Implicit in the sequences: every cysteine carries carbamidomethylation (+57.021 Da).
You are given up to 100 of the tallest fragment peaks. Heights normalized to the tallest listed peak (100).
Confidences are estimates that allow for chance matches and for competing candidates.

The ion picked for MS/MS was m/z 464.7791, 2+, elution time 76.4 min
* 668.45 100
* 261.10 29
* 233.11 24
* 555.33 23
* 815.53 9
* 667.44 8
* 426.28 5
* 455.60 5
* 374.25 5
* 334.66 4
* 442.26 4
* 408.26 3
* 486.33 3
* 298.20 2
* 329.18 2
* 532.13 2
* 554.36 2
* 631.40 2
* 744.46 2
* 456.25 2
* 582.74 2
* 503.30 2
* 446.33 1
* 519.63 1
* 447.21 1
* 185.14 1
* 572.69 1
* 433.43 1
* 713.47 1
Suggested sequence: IFIEQIR[+10.0083]
Conf.: firm
Other possibilities: none
Elemental formula: C37[13C]6H71N7[15N]4O11
Monoisotopic mass: 927.5417 Da
Precursor error: +2.1 ppm
Bonds covered: 6 of 6
Observed mass: 927.544 Da
Stretches of unproven order: none
Peaks accounted for:
y(1) +R[+10.0083]	185.14
y(2) +I	298.20
y(3) +Q	426.28
y(4) +E	555.33
y(5) +I	668.45
y(5)++	334.66
y(6) +F	815.53
b(2) +IF	261.10
b(3) +I	374.25
b(4) +E	503.30
b(5) +Q	631.40
b(6) +I	744.46
a(2)	233.11

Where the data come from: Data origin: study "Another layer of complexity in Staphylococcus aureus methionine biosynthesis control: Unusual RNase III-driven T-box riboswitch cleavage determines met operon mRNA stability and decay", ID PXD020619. Sample source (organism): Staphylococcus aureus subsp. aureus str. Newman. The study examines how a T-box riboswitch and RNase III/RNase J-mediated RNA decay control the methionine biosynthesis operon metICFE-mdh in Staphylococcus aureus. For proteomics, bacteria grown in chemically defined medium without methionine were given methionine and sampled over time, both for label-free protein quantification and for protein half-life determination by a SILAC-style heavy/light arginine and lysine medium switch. The proteins underwent trypsin digestion. These are CID spectra. Low-resolution MS/MS; allow 0.5 m/z on fragment masses.